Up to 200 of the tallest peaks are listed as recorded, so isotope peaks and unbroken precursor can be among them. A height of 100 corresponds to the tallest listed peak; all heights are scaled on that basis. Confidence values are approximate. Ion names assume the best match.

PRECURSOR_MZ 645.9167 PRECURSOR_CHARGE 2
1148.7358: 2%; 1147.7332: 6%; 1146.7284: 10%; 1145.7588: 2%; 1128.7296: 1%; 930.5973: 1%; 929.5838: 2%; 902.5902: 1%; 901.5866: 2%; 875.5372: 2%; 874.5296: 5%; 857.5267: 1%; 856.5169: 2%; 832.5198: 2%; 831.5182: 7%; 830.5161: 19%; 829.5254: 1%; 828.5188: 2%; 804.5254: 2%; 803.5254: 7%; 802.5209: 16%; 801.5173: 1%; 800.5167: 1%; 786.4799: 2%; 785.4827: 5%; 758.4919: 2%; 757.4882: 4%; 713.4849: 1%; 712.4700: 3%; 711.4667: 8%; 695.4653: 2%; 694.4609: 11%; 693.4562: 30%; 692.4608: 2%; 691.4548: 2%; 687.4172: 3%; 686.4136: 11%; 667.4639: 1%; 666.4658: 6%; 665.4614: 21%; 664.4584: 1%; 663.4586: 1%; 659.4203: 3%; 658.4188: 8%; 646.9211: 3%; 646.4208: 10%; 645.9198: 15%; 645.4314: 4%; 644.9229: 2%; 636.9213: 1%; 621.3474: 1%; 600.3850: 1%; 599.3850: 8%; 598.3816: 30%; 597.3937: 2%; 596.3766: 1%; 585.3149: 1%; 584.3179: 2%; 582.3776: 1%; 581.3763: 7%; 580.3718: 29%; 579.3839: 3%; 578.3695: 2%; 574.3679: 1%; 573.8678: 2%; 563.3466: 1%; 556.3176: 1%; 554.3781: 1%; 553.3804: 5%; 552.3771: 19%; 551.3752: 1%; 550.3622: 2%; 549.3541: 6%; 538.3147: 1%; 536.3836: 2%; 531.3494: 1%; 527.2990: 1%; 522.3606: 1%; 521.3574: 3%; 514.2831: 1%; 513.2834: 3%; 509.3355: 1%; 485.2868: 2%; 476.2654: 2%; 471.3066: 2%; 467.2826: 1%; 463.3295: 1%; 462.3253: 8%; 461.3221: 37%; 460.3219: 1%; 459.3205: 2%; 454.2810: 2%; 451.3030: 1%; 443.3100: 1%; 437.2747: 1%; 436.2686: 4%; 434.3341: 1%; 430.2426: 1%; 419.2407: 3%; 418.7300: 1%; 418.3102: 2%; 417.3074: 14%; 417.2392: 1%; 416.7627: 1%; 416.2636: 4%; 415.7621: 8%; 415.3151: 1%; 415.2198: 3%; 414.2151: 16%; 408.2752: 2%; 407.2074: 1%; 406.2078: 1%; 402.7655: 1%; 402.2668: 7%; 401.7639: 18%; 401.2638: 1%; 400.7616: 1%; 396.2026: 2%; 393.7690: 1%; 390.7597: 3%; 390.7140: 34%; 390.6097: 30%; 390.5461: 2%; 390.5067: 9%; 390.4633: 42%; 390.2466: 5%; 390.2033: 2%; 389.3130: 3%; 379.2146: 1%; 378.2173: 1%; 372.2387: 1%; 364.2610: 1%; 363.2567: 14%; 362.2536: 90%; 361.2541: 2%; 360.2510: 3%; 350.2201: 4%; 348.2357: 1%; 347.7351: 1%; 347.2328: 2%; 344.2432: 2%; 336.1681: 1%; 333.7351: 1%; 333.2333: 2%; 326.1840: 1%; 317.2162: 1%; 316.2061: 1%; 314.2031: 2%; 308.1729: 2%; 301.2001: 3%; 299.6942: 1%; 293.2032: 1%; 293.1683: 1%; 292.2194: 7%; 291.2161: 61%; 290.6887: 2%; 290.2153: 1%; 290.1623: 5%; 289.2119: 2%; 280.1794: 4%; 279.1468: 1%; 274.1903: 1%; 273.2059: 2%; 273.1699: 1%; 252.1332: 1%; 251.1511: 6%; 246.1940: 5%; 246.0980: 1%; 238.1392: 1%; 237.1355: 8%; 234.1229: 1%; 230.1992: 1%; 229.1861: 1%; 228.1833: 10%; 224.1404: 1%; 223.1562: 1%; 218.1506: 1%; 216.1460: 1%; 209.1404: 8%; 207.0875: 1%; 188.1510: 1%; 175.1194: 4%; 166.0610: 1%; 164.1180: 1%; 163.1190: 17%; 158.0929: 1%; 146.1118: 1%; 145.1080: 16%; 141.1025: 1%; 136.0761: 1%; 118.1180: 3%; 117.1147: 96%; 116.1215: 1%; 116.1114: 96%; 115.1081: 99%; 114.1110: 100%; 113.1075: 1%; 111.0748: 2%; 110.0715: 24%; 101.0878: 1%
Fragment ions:
mz,ion
291.2161,y1
362.2536,y2
461.3221,y3
598.3816,y4
299.6942,y4++
711.4667,y5
874.5296,y6
417.3074,b1
580.3718,b2
693.4562,b3
830.5161,b4
415.7621,b4++
929.5838,b5
273.2059,y1-H2O
274.1903,y1-NH3
344.2432,y2-H2O
443.3100,y3-H2O
563.3466,b2-NH3
389.3130,a1
552.3771,a2
665.4614,a3
802.5209,a4
901.5866,a5
645.9198,prec++
209.1404,int HV-CO
223.1562,int IH-CO
237.1355,int HV
251.1511,int IH
308.1729,int HVA
350.2201,int IHV
414.2151,int YIH
513.2834,int YIHV
110.0715,immonium H
136.0761,immonium Y
145.1080,intact tag
114.1110,reporter
115.1081,reporter
116.1114,reporter
116.1215,reporter
117.1147,reporter
111.0748,immonium H isotope
118.1180,reporter isotope
146.1118,intact tag isotope
238.1392,int HV isotope
292.2194,y1 isotope
363.2567,y2 isotope
364.2610,y2 2nd isotope
415.2198,int YIH isotope
416.2636,b4++ isotope
416.7627,b4++ 2nd isotope
418.3102,b1 isotope
462.3253,y3 isotope
463.3295,y3 2nd isotope
514.2831,int YIHV isotope
553.3804,a2 isotope
554.3781,a2 2nd isotope
581.3763,b2 isotope
582.3776,b2 2nd isotope
599.3850,y4 isotope
600.3850,y4 2nd isotope
646.4208,prec++ isotope
646.9211,prec++ 2nd isotope
666.4658,a3 isotope
667.4639,a3 2nd isotope
694.4609,b3 isotope
695.4653,b3 2nd isotope
712.4700,y5 isotope
713.4849,y5 2nd isotope
803.5254,a4 isotope
804.5254,a4 2nd isotope
831.5182,b4 isotope
832.5198,b4 2nd isotope
875.5372,y6 isotope
902.5902,a5 isotope
930.5973,b5 isotope
Peptide call: (itraq4)-K(itraq4)YIHVAK(itraq4)
Estimated confidence: secure
Modified residues: an iTRAQ 4-plex tag on the N-terminus, an iTRAQ 4-plex tag on K1 and an iTRAQ 4-plex tag on K7
Formula: C53[13C]9H103N14[15N]3O12
Theoretical neutral mass: 1289.8185 Da
Intensity explained: 72%
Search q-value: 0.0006
Species: Homo sapiens

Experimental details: The sample derives from Homo sapiens. Conditions of this sample: strain: HCT116; material: cells; health: colorectal cancer; itraq mix: metastatic clone (116, 117) vs non-metastatic parent clone (114, 115). Enzymatic digestion was performed using trypsin. Note that the instrument was LTQ Orbitrap Velos.